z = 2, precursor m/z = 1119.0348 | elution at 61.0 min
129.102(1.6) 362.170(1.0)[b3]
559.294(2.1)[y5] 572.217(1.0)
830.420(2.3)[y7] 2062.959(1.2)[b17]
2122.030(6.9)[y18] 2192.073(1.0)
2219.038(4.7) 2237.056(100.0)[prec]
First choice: DVFIGSYYTVFDRDNNRVG
Estimated probability: 0.90
Chemical formula: C100H145N27O32
Calculated mass: 2236.0549 Da
Error: +0.1 ppm
Explained intensity: 93%
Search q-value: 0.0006
Protein match: Cathepsin D (Ctsd, P18242)
Organism: Mus musculus
Precursor neutral mass: 2236.055 Da
Residues the ladder does not order: V2-F3, I4-D12, R13-D14, N15-R17, V18-G19

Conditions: The sample is from Mus musculus. Digestion: none; peptides measured without protease treatment. Measurements were performed with Q Exactive as the instrument.